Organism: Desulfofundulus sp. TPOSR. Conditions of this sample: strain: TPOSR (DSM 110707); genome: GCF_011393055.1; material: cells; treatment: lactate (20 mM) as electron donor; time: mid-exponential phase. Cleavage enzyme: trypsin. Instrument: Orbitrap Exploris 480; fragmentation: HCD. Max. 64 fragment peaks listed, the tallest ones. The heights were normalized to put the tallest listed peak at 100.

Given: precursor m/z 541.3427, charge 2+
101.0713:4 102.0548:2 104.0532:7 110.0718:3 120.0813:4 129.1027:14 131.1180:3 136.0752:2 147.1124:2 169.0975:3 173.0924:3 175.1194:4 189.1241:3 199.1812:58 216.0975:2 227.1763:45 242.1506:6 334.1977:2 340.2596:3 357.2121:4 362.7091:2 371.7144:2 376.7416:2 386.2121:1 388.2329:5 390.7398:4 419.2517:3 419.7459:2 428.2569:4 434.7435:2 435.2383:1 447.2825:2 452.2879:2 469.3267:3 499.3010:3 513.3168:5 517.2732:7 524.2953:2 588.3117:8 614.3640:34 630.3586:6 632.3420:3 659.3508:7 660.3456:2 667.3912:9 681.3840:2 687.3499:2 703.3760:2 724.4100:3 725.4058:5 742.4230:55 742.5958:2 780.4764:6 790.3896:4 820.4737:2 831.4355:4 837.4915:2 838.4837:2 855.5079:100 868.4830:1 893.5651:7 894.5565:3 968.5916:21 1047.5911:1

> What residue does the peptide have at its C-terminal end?
Glycine (G)

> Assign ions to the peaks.
- 189.1241: y2+ +IG
- 357.2121: y4+ +PA
- 513.3168: y5+ +R
- 614.3640: y6+ +T
- 742.4230: y7+ +Q
- 371.7144: y7++
- 855.5079: y8+ +L
- 428.2569: y8++
- 968.5916: y9+ +L
- 227.1763: b2+ +IL
- 340.2596: b3+ +L
- 893.5651: b8+
- 447.2825: b8++
- 242.1506: y3-H2O+
- 724.4100: y7-H2O+
- 362.7091: y7-H2O++
- 837.4915: y8-H2O+
- 838.4837: y8-NH3+
- 419.2517: y8-H2O++
- 419.7459: y8-NH3++
- 199.1812: a2+
- 169.0975: internal-PA
- 499.3010: internal-LQTR
- 101.0713: immonium Q

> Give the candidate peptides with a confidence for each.
ILLQTRPAIG - 99%